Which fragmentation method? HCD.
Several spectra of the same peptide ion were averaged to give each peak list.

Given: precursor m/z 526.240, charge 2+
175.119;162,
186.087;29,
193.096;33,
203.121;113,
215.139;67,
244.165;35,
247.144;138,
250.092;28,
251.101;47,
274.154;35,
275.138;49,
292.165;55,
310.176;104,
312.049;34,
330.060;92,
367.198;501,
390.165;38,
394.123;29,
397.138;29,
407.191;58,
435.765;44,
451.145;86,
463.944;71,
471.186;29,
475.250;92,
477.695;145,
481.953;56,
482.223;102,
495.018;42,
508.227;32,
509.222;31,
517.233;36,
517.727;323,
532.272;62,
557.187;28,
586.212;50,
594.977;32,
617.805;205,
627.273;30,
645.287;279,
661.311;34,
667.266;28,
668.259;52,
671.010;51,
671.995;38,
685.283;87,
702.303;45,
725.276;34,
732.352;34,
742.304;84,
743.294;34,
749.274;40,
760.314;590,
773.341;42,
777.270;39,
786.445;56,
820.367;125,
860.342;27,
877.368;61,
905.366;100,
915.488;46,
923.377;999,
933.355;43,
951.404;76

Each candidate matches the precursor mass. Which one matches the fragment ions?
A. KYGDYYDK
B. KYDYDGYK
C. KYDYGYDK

B, KYDYDGYK. Count of matched b and y ions: 5 for A, 11 for B and 8 for C.

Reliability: 0.99
Explained peaks: 310.176 (y2), 367.198 (y3), 482.223 (y4), 645.287 (y5), 760.314 (y6), 923.377 (y7), 292.165 (b2), 407.191 (b3), 685.283 (b5), 742.304 (b6), 905.366 (b7), 627.273 (y5-H2O), 743.294 (y6-NH3), 274.154 (b2-H2O), 275.138 (b2-NH3), 390.165 (b3-NH3), 667.266 (b5-H2O), 668.259 (b5-NH3), 725.276 (b6-NH3), 877.368 (a7), 517.233 (parent-H2O²⁺), 517.727 (parent-NH3²⁺), 394.123 (internal DYD), 451.145 (internal DYDG), 557.187 (internal YDYD)